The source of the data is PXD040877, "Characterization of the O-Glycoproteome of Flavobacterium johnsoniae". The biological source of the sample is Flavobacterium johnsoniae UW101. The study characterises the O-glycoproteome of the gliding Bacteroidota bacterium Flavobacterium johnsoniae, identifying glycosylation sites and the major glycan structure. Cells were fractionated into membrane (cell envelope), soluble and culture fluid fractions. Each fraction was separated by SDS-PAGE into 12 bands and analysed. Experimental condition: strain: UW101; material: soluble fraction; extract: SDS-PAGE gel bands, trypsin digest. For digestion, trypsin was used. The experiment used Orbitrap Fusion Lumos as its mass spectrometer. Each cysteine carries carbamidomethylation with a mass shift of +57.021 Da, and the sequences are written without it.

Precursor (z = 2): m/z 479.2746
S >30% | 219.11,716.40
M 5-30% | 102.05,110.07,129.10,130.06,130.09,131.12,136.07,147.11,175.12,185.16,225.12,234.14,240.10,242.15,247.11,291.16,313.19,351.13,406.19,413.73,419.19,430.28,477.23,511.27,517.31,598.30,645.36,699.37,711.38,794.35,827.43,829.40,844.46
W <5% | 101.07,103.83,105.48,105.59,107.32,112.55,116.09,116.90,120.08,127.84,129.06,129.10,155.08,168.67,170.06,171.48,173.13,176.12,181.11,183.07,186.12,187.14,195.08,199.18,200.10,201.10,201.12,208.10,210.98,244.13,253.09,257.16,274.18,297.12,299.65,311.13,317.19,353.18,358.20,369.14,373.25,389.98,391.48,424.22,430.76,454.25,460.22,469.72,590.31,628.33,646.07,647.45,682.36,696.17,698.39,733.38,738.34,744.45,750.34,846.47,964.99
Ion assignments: y2 = 274.18, y3 = 373.25, y4 = 430.28, y5 = 517.31, y6 = 645.36, y7 = 716.40, y8 = 844.46, b2 = 242.15, b3 = 313.19, y1-NH3 = 186.12, y2-NH3 = 257.16, y6-NH3 = 628.33, y7-H2O = 698.39, y7-NH3 = 699.37, y8-NH3 = 827.43, y8-H2O^2 = 413.73, b2-NH3 = 225.12, b4-NH3 = 424.22, int SGV = 244.13, Imm-Q = 101.07
Proposed sequence: LQAQSGVAR[Dimethyl]
Confidence: 80%
Neutral mass: 956.535 Da